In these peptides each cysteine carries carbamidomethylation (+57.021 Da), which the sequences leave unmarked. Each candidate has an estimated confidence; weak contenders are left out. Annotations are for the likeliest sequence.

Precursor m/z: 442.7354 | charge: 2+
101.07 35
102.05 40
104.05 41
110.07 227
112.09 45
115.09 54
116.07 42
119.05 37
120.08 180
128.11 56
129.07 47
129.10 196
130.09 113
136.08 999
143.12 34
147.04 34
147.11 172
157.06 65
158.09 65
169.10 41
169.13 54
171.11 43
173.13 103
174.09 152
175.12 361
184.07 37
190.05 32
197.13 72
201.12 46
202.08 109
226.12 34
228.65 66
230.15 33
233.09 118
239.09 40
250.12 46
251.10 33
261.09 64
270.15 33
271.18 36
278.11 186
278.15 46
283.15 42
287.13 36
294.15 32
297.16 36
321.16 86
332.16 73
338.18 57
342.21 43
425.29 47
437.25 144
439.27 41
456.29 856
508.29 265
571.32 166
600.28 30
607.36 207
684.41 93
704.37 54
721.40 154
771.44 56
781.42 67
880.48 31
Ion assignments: 175.12 = y1, 338.18 = y2, 437.25 = y3, 508.29 = y4, 607.36 = y5, 721.40 = y6, 278.11 = b2, 158.09 = y1-NH3, 321.16 = y2-NH3, 704.37 = y6-NH3, 261.09 = b2-NH3, 250.12 = a2, 112.09 = imm R-NH3, 136.08 = imm Y
Proposed peptide: YNVAVYR (confidence 99%)
Modifications: none
Formula: C41H61N11O11
Calculated monoisotopic mass: 883.4552 Da
Explained intensity: 40%
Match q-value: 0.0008
From protein: Ubiquitin carboxyl-terminal hydrolase MINDY (101740373, A0A8R2AM44)
Species: Bombyx mori
Stretches of unproven order: none

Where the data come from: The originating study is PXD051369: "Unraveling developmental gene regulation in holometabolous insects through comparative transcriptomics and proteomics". The sample was taken from Bombyx mori. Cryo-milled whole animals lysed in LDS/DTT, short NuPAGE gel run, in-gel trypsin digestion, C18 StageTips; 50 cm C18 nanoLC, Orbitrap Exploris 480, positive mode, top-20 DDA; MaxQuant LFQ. The sample: material: whole animal; time: egg, freshly laid (white); stage: egg. Digestion protease: trypsin. Measured on Orbitrap Exploris 480 (HCD).